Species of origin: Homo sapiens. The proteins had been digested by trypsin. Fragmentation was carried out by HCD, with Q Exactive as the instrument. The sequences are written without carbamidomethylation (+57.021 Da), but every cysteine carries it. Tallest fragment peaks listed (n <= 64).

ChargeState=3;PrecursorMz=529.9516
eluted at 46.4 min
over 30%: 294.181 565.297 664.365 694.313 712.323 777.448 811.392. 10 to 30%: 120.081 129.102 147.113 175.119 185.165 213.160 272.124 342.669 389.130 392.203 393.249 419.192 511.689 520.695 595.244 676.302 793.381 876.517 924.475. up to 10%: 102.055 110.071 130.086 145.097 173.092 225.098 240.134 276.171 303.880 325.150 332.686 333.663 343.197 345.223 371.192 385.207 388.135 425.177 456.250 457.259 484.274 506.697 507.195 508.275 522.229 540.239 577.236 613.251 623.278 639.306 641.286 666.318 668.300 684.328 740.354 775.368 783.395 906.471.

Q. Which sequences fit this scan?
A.
  ATN[+0.9840]HSTVVLVGDVFK [0.95]

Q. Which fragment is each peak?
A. 147.113: y1, 294.181: y2, 393.249: y3, 508.275: y4, 565.297: y5, 664.365: y6, 332.686: y6²⁺, 777.448: y7, 876.517: y8, 173.092: b2, 425.177: b4, 613.251: b6, 712.323: b7, 811.392: b8, 924.475: b9, 129.102: y1-H2O, 130.086: y1-NH3, 276.171: y2-H2O, 595.244: b6-H2O, 694.313: b7-H2O, 793.381: b8-H2O, 906.471: b9-H2O, 145.097: a2, 684.328: a7, 783.395: a8, 185.165: int. VL-CO, 213.160: int. VL, 225.098: int. HS, 272.124: int. VGD, 371.192: int. VGDV, 385.207: int. LVGD, 419.192: int. GDVF, 110.071: imm(H), 120.081: imm(F)

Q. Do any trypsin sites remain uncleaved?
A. None.

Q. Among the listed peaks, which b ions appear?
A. b2, b4, b6, b7, b8 and b9.

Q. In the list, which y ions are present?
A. y1, y2, y3, y4, y5, y6, y7 and y8.